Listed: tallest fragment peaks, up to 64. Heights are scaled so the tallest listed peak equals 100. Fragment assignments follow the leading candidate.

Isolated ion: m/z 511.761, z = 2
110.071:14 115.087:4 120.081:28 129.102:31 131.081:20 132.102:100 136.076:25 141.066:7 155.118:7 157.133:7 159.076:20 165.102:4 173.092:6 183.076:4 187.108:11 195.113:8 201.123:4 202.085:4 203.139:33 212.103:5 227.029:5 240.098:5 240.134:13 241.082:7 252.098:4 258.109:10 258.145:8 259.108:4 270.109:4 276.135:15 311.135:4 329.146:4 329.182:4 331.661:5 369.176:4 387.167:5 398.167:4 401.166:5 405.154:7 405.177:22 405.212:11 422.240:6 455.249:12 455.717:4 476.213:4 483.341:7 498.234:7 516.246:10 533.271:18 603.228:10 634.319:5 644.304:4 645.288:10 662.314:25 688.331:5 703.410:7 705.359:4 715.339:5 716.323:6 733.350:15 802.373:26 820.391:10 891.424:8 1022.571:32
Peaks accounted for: {"Imm-F": 120.081, "internal AS-28": 131.081, "y1": 132.102, "internal AS-18": 141.066, "internal AS": 159.076, "y2": 203.139, "internal QE-18": 240.098, "b2-18": 240.134, "internal QE": 258.109, "b2": 258.145, "internal FQ": 276.135, "internal QEA-18": 311.135, "internal QEA": 329.146, "b5^2": 331.661, "internal EFQ-18": 387.167, "internal EFQ": 405.177, "b3": 405.212, "internal FQEA": 476.213, "b4-17": 516.246, "b4": 533.271, "a5": 634.319, "b5-18": 644.304, "b5-17": 645.288, "b5": 662.314, "a6": 705.359, "b6-18": 715.339, "b6-17": 716.323, "b6": 733.350, "b7-18": 802.373, "b7": 820.391, "b8": 891.424}
Interpretation: KEFQEASAL [0.99]
Modifications: none; Molecular formula: C45H71N11O16; Monoisotopic mass: 1021.5080 Da; Share of listed intensity explained: 63%; Bond coverage: 7 of 8; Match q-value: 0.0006; Protein: G-protein coupled receptor 35 (GPR35, Q9HC97); Protein positions: 281-289; Organism: Homo sapiens; Precursor neutral mass: 1021.507 Da; Order taken from the database: K1-E2

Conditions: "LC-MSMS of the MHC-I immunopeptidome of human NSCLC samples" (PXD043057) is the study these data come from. The sample was taken from Homo sapiens. Recorded for this sample: material: lung tumor tissue; clinical group: non-small cell lung carcinoma; extract: MHC class I immunoprecipitation (W6/32), eluted peptides. The analysis was done without digesting the sample with a protease. Mass spectrometer used: orbitrap.